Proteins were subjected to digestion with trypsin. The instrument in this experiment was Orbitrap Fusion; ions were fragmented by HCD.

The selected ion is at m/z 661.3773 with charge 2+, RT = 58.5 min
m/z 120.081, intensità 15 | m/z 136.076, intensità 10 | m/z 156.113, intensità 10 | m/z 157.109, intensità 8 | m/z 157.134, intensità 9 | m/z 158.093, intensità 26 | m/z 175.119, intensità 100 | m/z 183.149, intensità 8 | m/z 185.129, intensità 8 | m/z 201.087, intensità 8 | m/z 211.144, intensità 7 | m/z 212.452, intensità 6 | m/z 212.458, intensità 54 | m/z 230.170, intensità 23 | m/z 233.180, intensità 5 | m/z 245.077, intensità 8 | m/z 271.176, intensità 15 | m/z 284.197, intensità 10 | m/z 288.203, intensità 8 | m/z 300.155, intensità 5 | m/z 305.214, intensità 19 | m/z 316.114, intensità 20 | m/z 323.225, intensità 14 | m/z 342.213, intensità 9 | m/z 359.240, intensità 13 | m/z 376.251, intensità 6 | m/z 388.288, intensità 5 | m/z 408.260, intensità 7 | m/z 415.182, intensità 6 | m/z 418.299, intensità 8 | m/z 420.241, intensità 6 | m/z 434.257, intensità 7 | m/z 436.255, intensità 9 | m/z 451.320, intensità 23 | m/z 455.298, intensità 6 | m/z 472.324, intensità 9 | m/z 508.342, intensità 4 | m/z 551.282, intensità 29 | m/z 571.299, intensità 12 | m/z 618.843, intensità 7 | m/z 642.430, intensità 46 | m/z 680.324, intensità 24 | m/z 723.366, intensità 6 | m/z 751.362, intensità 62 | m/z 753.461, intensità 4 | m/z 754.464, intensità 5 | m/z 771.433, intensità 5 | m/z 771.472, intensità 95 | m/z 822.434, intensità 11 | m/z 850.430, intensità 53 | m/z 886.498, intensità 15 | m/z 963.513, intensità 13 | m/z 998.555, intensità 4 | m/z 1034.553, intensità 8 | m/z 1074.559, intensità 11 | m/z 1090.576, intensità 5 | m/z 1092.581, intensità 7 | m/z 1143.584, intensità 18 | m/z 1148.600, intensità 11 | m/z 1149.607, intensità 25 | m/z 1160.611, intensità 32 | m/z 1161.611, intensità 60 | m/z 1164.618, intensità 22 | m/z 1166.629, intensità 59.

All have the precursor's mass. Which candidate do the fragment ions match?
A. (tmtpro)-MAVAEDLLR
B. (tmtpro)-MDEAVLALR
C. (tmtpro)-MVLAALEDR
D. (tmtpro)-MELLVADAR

The answer is B.

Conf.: high
Matched peaks: y1 175.119; y2 288.203; y3 359.240; y4 472.324; y6 642.430; y7 771.472; y8 886.498; b1 436.255; b2 551.282; b3 680.324; b4 751.362; b5 850.430; b6 963.513; b7 1034.553; y1-H2O 157.109; y1-NH3 158.093; y2-NH3 271.176; y3-NH3 342.213; y4-NH3 455.298; y7-H2O 753.461; a1 408.260; a4 723.366; a5 822.434; int LA-CO 157.134; int LA 185.129; int EA 201.087; int DE 245.077; int AVL 284.197; int EAV 300.155; int DEA 316.114; int DEAV 415.182; tag ion 305.214